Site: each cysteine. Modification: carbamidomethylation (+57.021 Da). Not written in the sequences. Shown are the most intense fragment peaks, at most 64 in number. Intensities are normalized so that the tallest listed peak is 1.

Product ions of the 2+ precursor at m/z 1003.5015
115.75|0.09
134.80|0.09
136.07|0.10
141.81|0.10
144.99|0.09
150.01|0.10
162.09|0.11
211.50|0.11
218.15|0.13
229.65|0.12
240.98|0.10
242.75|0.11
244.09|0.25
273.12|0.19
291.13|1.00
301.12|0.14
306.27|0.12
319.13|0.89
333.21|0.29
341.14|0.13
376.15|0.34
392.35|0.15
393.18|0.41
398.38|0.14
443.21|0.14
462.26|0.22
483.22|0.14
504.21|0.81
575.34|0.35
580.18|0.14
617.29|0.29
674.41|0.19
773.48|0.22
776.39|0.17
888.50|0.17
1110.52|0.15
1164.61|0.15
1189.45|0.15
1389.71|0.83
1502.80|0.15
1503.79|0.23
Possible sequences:
- [+26.0157]-EYGQISDADIDVVLESVK, probability 90%
Monoisotopic mass: 2004.9892 Da
Error: -0.4 ppm
Intensity explained: 65%
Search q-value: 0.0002
Neutral mass: 2004.988 Da
Residues the ladder does not order: E1-Y2, S6-I10, S16-K18
Matched peaks: [(333.21, "y3"), (462.26, "y4"), (575.34, "y5"), (674.41, "y6"), (773.48, "y7"), (888.50, "y8"), (1389.71, "y13"), (1502.80, "y14"), (319.13, "b2"), (376.15, "b3"), (504.21, "b4"), (617.29, "b5"), (301.12, "b2-H2O"), (291.13, "a2"), (443.21, "DIDV internal"), (136.07, "Y immonium"), (1503.79, "y14 isotope")]

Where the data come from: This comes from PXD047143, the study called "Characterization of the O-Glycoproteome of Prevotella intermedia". Species of origin: Prevotella intermedia ATCC 25611 = DSM 20706. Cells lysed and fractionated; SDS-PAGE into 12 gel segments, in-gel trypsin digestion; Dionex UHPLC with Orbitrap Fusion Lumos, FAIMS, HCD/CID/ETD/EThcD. Experimental condition: strain: ATCC 25611. The protease used was trypsin. Analysis was carried out on Orbitrap Fusion Lumos.